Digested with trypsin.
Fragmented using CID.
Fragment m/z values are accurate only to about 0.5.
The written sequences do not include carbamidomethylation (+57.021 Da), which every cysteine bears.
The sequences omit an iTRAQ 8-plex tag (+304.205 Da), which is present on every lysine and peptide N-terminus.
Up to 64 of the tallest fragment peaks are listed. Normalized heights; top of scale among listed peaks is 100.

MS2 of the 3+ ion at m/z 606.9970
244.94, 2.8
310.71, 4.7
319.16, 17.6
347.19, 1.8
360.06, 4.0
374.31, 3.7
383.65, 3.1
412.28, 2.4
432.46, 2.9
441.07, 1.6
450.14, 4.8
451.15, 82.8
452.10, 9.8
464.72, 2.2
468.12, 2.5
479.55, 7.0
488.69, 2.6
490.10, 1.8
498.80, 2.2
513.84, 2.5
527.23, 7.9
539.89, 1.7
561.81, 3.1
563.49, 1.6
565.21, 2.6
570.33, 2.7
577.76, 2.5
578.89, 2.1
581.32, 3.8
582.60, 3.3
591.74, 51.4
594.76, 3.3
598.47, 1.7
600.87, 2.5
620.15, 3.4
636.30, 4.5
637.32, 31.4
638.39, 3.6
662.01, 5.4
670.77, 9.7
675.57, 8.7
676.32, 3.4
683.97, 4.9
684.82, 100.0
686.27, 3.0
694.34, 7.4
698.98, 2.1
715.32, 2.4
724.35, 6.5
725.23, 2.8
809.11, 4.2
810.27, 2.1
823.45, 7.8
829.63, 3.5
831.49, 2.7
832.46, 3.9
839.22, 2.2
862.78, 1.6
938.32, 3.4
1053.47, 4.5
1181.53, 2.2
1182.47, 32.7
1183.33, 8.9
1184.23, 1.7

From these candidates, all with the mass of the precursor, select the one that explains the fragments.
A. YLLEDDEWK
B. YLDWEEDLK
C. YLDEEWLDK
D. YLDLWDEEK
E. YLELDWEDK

A. b and y ions matched to peaks: 16 for A, 6 for B, 6 for C, 8 for D and 9 for E.

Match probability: 99%
Explained peaks:
m/z 684.82: b8++
m/z 451.15: y1
m/z 591.74: b7++
m/z 1182.47: b7
m/z 637.32: y2
m/z 319.16: y2++
m/z 452.10: y1 iso1
m/z 1183.33: b7 iso1
m/z 527.23: b6++
m/z 823.45: b4
m/z 694.34: b3
m/z 1053.47: b6
m/z 581.32: b2
m/z 638.39: y2 iso1
m/z 383.65: y3++
m/z 468.12: b1
m/z 412.28: b4++
m/z 498.80: y5++